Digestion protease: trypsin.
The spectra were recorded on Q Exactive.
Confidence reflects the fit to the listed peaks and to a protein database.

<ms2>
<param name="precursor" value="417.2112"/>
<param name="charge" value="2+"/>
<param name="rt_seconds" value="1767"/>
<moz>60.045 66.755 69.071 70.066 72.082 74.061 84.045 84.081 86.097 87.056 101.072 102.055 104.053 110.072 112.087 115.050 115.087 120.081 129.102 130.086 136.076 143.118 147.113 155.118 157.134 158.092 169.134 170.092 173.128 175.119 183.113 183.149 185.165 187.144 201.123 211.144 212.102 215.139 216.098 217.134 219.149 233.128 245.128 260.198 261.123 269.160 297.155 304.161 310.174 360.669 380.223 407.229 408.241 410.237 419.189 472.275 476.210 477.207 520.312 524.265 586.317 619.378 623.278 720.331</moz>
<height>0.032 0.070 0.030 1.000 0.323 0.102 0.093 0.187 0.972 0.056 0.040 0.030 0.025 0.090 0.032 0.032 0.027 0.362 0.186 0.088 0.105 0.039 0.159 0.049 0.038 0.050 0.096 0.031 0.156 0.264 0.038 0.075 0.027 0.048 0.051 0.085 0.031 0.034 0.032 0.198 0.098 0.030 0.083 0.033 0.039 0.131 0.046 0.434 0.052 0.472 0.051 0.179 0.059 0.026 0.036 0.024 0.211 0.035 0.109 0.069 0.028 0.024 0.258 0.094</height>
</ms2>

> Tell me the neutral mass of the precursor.
The calculation (m/z − 1.00728) × 2 returns 832.408 Da.

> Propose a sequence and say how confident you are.
IPFGN[+0.9840]ER
Confidence in the match: 99%
Could also be: none found

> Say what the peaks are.
70.066 immonium P
84.045 immonium E-H2O
86.097 immonium L/I
102.055 immonium E
112.087 immonium R-NH3
120.081 immonium F
158.092 y1-NH3+
175.119 y1+
183.149 a2+
211.144 b2+
217.134 int(PF-CO)
245.128 int(PF)
304.161 y2+
360.669 y6++
419.189 y3+
476.210 y4+
623.278 y5+
720.331 y6+

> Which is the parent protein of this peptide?
Glutamine synthetase (glnA, Q1DDV0), residues 359 to 365.

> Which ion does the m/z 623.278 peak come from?
Assignment for m/z 623.278: y5+, i.e. the last 5 residues (FGNER), charge 1+.

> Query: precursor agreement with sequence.
The mass error is -0.1 ppm, as the calculated m/z is 417.2112.

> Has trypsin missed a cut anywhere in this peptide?
The peptide contains none.